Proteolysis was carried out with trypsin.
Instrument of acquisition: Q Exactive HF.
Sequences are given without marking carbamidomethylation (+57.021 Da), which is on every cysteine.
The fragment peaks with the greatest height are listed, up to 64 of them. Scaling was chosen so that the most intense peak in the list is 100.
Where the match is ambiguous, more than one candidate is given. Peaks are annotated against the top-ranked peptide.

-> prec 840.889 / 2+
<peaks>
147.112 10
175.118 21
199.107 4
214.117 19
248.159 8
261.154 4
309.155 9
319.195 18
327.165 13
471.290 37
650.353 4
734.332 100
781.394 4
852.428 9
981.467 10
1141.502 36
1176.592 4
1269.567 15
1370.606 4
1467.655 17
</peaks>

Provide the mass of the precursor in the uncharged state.
Multiplying (m/z − 1.00728) by 2 gives a neutral mass of 1679.763 Da.

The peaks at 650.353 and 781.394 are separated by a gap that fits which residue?
Observed 131.041, residue mass 131.040, matched to methionine (M).

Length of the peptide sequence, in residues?
Residue count: 15.

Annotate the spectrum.
y1 (147.112), internal-PT (199.107), b2 (214.117), y2 (248.159), internal-PTQ-H2O (309.155), y3 (319.195), internal-PTQ (327.165), y6 (650.353), y13++ (734.332), y7 (781.394), y8 (852.428), y9 (981.467), y10 (1141.502), y11 (1269.567), y12 (1370.606), y13 (1467.655)

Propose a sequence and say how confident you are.
VNPTQCEAMTMVATK 99%

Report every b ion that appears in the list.
b2.

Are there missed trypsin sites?
No, none.

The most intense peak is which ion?
The annotation at m/z 734.332 is y13++, which stands for the last 13 residues (PTQCEAMTMVATK), charge 2+.

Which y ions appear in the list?
y1, y2, y3, y6, y7, y8, y9, y10, y11, y12 and y13.